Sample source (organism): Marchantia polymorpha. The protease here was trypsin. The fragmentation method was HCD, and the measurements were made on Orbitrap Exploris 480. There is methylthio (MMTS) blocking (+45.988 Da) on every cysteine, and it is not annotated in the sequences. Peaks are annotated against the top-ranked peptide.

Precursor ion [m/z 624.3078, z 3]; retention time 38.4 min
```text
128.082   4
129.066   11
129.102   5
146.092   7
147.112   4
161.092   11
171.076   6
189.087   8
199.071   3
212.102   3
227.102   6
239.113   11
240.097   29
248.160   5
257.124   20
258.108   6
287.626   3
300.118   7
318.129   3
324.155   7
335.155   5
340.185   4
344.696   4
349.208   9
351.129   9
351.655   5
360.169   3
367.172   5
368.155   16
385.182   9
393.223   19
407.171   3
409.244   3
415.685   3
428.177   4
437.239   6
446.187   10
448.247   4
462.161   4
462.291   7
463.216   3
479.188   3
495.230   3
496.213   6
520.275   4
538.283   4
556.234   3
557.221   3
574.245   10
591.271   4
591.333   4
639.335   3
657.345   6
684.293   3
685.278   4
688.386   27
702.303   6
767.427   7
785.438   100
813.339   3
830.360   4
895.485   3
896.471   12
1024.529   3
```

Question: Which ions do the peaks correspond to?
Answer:
129.102 y1-H2O
147.112 y1
161.092 a2
171.076 b2-H2O
189.087 b2
227.102 internal PE
240.097 internal EQ-H2O
248.160 y2
257.124 internal QQ
258.108 internal EQ
300.118 b3-H2O
318.129 b3
324.155 internal PPE
340.185 internal PEI
344.696 y6(2+)
349.208 y3
385.182 internal QQQ
393.223 y7(2+)
428.177 b4-H2O
437.239 internal PPEI
446.187 b4
448.247 y8-H2O(2+)
462.291 y4
538.283 internal PPEIT
556.234 b5-H2O
557.221 b5-NH3
574.245 b5
591.333 y5
639.335 internal PPEITT
684.293 b6-H2O
685.278 b6-NH3
688.386 y6
702.303 b6
767.427 y7-H2O
785.438 y7
813.339 b7-NH3
830.360 b7
895.485 y8-H2O
896.471 y8-NH3
1024.529 y9-NH3

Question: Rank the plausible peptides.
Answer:
1) TSEQQQQQQPPEITTK - confident

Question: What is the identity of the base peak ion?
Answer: The peak at m/z 785.438 is the ion y7, which here means the last 7 residues (PPEITTK), charge 1+.